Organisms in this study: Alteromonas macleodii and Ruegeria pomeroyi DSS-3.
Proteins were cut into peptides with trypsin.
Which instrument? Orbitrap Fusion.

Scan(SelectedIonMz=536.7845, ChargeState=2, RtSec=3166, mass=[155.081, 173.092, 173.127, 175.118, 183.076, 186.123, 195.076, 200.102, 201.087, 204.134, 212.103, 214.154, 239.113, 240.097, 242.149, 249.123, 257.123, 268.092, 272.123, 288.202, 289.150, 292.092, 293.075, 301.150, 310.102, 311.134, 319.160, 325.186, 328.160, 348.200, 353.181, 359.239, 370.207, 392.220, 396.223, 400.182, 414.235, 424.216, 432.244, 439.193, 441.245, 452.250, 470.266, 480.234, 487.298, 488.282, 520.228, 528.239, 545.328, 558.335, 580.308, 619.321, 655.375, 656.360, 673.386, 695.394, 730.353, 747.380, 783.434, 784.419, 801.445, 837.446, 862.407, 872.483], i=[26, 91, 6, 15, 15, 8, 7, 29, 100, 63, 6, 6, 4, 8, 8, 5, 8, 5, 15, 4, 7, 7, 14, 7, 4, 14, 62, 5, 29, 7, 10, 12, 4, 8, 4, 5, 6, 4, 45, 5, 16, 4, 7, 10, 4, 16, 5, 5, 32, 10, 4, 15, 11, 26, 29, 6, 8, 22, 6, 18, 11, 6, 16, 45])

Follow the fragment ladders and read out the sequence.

For the precursor at m/z 536.7845 in charge state 2+, the neutral mass is 1071.554 Da.

y fragments, read from the C-terminus, starting with one water and one proton (19.018):
y2 204.134: +185.116 = maybe G + K; order not shown
y3 319.160: +115.026 = D
y4 432.244: +113.084 = L/I
y5 545.328: +113.084 = L/I
y6 673.386: +128.058 = Q
y7 801.445: +128.059 = Q
y8 872.483: +71.038 = A
Last y ion to MH+: 200.08 = maybe A + E; order not shown

b ladder, starting at 1.007 for a proton, read from the N-terminus:
b2 201.087: +200.080 = maybe A + E; order not shown
b3 272.123: +71.036 = A
b4 400.182: +128.059 = Q
b5 528.239: +128.057 = Q

These singly charged ions give only part of the sequence: [200.080 Da]AQQLLD[185.116 Da]. Mass does not tell L from I, so L stands for either.

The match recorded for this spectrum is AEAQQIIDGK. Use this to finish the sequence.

- AE: calculated 200.080, observed 200.080
- GK: calculated 185.116, observed 185.116
Its calculated mass is 1071.556 Da, and the precursor gives 1071.554.

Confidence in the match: 99%
Ions assigned:
204.134 → y2
319.160 → y3
432.244 → y4
545.328 → y5
673.386 → y6
801.445 → y7
872.483 → y8
201.087 → b2
272.123 → b3
400.182 → b4
528.239 → b5
186.123 → y2-H2O
301.150 → y3-H2O
414.235 → y4-H2O
655.375 → y6-H2O
656.360 → y6-NH3
783.434 → y7-H2O
784.419 → y7-NH3
392.220 → y7-H2O++
183.076 → b2-H2O
173.092 → a2
200.102 → int(AQ)
214.154 → int(QI-CO)
242.149 → int(QI)
257.123 → int(QQ)
328.160 → int(AQQ)
370.207 → int(QQI)
441.245 → int(AQQI)